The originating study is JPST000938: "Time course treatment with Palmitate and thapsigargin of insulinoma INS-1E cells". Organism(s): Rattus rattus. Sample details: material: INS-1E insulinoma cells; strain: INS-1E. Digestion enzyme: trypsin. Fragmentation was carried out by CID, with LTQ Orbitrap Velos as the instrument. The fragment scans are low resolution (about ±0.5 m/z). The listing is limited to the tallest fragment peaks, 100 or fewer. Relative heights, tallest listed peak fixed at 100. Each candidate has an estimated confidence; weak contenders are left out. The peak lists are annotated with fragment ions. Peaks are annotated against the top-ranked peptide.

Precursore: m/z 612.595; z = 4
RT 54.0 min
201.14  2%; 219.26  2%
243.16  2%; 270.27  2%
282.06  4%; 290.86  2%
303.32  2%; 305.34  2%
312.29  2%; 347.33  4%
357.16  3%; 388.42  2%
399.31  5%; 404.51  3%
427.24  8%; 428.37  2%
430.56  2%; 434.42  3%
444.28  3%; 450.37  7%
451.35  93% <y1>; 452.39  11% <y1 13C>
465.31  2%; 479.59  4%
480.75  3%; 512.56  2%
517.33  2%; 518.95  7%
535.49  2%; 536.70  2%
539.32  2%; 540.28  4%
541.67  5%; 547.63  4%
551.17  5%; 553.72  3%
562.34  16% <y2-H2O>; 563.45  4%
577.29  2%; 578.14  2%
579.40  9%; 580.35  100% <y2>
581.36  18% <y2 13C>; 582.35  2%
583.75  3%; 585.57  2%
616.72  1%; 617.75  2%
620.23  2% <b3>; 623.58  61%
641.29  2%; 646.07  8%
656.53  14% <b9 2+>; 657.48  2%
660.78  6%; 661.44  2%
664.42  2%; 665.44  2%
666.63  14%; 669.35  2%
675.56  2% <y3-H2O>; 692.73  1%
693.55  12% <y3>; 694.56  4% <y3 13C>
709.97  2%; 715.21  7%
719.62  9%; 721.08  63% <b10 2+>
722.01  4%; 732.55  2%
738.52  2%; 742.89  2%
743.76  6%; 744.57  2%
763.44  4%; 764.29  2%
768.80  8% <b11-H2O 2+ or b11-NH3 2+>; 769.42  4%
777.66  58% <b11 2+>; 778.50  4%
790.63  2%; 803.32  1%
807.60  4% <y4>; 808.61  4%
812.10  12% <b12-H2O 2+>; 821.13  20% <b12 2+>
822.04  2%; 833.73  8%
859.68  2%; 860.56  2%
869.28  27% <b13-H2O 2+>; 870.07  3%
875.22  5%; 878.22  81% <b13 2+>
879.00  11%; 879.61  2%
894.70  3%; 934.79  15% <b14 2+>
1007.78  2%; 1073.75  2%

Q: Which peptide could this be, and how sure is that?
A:
1. [iTRAQ8plex]-EGEISHLQLEISNLEK[iTRAQ8plex] [99%]

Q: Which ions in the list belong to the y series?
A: y1, y2, y3 and y4.

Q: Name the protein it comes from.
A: TATA element modulatory factor 1 (Tmf1, A0A0G2JZ48, Rattus norvegicus), residues 994 to 1009.